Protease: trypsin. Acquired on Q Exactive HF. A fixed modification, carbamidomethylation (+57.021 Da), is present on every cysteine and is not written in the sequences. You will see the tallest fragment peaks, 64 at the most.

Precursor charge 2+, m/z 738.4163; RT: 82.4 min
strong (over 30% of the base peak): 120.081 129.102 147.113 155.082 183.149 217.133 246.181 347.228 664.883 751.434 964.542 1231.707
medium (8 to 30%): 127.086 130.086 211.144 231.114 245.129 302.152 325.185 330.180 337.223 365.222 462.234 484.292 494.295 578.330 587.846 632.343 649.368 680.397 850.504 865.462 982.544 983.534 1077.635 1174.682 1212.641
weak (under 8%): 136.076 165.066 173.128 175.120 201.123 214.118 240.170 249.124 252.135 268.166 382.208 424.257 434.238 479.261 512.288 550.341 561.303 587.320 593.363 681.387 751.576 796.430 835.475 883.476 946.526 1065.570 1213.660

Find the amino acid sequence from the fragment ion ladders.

The precursor ion (m/z 738.4163, charge 2+) has a neutral mass of 1474.818 Da.

The y-ion series, read from the C-terminus, with a start of 19.018 (water plus a proton):
y1 147.113: +128.095 = K
y2 246.181: +99.068 = V
y3 347.228: +101.047 = T
y4 494.295: +147.067 = F
y5 593.363: +99.068 = V
y6 680.397: +87.034 = S
y7 751.434: +71.037 = A
y8 850.504: +99.070 = V
y9 964.542: +114.038 = N
y10 1077.635: +113.093 = L/I
y11 1174.682: +97.047 = P
y12 1231.707: +57.025 = G
Taking the last y ion from MH+ leaves 244.12 = maybe F + P, or L/I + M; order not shown

Here is the b series, read from the N-terminus and starting from a proton (1.007):
b2 245.129: +244.122 = maybe F + P, or L/I + M; order not shown
b3 302.152: +57.023 = G
b5 512.288: +210.136 = maybe L/I + P; order not shown
b 796.430: +284.142 = maybe F + H, or Q + R; order not shown
b 883.476: +87.046 = S
b 982.544: +99.068 = V

Together the steps give <244.122>GPLNVASVFTVK, with each open stretch written as its mass. Any L could be I.

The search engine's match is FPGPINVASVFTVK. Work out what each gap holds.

FP weighs 244.121, for the gap of 244.122.
Its calculated mass is 1474.818 Da, and the precursor gives 1474.818.

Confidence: very strong
Explained peaks:
- 120.08: Imm-F
- 964.54: y9
- 147.11: y1
- 751.43: y7
- 217.13: a2
- 664.88: y13++
- 183.15: int(PI-CO)
- 155.08: int(PG)
- 129.10: y1-H2O
- 1231.71: y12
- 246.18: y2
- 347.23: y3
- 494.30: y4
- 245.13: b2
- 130.09: y1-NH3
- 680.40: y6
- 982.54: b10
- 850.50: y8
- 302.15: b3
- 127.09: int(PG-CO)
- 325.19: int(PIN)
- 578.33: int(PGPINV)
- 231.11: int(FT-H2O)
- 1174.68: y11
- 211.14: int(PI)
- 865.46: b9-H2O
- 484.29: a5
- 587.85: y11++
- 1077.64: y10
- 1212.64: b12-H2O
- 382.21: int(GPIN)
- 883.48: b9
- 173.13: int(TV-CO)
- 593.36: y5
- 479.26: int(PGPIN)
- 252.14: int(PGP)
- 796.43: b8
- 946.53: y9-H2O
- 268.17: int(GPI)
- 512.29: b5
- 214.12: int(NV)
- 249.12: int(FT)
- 424.26: int(PINV)
- 201.12: int(TV)